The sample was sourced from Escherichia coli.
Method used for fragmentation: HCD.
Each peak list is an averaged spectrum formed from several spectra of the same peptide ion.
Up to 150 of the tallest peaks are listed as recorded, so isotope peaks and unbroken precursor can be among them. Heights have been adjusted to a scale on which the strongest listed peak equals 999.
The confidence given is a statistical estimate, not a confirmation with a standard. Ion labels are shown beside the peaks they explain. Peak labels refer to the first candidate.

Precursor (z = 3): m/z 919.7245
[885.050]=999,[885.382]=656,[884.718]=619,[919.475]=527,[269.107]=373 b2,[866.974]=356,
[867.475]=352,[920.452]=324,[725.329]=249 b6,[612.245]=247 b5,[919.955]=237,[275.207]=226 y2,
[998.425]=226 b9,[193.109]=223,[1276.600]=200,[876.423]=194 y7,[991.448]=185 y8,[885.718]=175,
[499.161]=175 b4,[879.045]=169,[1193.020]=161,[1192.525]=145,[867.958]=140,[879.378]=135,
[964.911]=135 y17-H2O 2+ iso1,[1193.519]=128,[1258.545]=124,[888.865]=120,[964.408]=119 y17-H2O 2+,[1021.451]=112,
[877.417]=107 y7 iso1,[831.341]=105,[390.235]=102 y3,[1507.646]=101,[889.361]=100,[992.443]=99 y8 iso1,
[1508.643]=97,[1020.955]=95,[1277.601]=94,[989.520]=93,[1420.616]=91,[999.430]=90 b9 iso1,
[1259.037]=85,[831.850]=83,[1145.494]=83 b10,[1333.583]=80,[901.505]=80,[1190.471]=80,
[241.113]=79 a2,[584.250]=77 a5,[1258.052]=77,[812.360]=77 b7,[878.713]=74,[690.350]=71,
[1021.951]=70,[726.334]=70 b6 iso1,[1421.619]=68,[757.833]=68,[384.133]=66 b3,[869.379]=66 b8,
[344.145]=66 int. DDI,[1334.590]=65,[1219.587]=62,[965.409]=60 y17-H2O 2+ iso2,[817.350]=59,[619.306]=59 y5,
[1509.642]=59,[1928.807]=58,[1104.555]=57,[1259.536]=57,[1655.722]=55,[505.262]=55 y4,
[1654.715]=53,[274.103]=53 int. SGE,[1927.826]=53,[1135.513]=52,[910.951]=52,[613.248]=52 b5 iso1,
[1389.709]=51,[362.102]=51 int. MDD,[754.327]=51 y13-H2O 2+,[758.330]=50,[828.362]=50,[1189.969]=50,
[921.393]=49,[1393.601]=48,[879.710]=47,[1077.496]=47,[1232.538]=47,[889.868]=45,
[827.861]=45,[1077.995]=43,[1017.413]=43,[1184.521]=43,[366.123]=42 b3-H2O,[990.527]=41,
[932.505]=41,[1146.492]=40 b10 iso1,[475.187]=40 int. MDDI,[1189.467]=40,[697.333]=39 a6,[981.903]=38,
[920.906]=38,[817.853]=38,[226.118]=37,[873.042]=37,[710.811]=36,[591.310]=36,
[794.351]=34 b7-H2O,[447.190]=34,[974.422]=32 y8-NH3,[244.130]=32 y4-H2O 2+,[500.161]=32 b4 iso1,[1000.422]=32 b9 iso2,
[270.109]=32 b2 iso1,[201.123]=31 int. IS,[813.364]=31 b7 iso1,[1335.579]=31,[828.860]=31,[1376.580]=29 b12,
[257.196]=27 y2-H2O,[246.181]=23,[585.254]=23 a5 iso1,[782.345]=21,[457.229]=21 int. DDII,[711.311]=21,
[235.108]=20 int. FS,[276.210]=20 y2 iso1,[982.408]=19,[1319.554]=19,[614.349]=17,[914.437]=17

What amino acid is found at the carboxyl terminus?
K, that is, lysine.

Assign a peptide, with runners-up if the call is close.
HMDDIISGEFSS(cam)GMMADWANDDKK
Confidence: 0.99

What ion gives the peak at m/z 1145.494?
The ion b10 accounts for m/z 1145.494: the first 10 residues (HMDDIISGEF), charge 1+.

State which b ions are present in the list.
b2, b3, b4, b5, b6, b7, b8, b9, b10 and b12.

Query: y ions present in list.
y2, y3, y4, y5, y7 and y8.

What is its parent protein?
Ketol-acid reductoisomerase (NADP(+)) (ilvC, P05793), residues 303 to 326.